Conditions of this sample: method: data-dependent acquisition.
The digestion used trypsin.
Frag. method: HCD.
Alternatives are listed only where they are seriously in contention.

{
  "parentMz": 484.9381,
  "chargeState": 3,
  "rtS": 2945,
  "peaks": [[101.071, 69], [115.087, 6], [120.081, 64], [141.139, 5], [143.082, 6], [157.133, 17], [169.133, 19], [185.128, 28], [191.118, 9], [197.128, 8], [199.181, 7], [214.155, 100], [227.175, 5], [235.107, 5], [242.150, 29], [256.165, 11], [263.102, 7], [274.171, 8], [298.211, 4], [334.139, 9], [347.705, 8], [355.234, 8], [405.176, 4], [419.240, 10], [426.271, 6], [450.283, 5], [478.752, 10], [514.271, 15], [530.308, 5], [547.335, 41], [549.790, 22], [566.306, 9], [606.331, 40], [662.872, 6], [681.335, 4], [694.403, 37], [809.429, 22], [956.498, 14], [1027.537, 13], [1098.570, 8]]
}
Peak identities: 450.28 is y3 +FRK; 547.34 is y4 +P; 274.17 is y4++; 694.40 is y5 +F; 347.71 is y5++; 809.43 is y6 +D; 956.50 is y7 +F; 478.75 is y7++; 1027.54 is y8 +A; 514.27 is y8++; 1098.57 is y9 +A; 549.79 is y9++; 606.33 is y10++ +L; 662.87 is y11++ +L; 242.15 is b2 +(cam)-AL; 355.23 is b3 +L; 426.27 is b4 +A; 530.31 is y4-NH3; 101.07 is a1; 214.16 is a2; 115.09 is internal AA-CO; 143.08 is internal AA; 157.13 is internal LA-CO; 185.13 is internal LA; 199.18 is internal LL-CO; 227.18 is internal LL; 235.11 is internal FD-CO; 256.17 is internal LAA; 263.10 is internal FD; 298.21 is internal LLA; 334.14 is internal AFD; 405.18 is internal AAFD; 120.08 is F immonium
Match: (cam)-ALLAAFDFPFRK, probability 0.85
Modifications: carbamidomethylation on the N-terminus | Share of listed intensity explained: 91% | Bonds covered: 9 of 11 | Measured neutral mass: 1451.792 Da | Order not fixed by the main ion series: F10-K12